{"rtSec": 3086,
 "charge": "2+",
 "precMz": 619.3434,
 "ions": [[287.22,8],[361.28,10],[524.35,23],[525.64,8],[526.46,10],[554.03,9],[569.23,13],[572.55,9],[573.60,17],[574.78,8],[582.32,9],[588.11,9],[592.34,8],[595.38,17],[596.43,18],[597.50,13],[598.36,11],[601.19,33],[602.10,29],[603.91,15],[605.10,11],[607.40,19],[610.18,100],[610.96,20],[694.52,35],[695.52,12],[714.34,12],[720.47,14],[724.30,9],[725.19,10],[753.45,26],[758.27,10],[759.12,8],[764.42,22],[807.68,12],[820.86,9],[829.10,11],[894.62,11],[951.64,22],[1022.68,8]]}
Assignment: GSAAGSIVAYTLK
Estimated confidence: 0.99
PTMs: none
Error: +0.7 ppm
Explained intensity: 41%
Cleavages seen: 8 of 12
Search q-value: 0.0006
Protein: DNA polymerase III subunit alpha (dnaE, A0AAX3H362)
Taxon: Clostridioides difficile
Precursor neutral mass: 1236.672 Da
Order taken from the database: G1-A3, T11-K13
Annotation:
| m/z | ion |
|---|---|
| 361.28 | y_3 |
| 524.35 | y_4 |
| 595.38 | y_5 |
| 694.52 | y_6 |
| 807.68 | y_7 |
| 894.62 | y_8 |
| 951.64 | y_9 |
| 1022.68 | y_10 |
| 287.22 | b_4 |
| 714.34 | b_9 |
| 610.18 | parent-18^2+ |
| 695.52 | y_6 iso1 |

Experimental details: The sample derives from Clostridioides difficile 050-P50-2011. Protein digestion was performed with trypsin. Spectra were recorded on LTQ Orbitrap Elite using CID fragmentation. Fragment masses are of low resolution, good to about 0.5 m/z.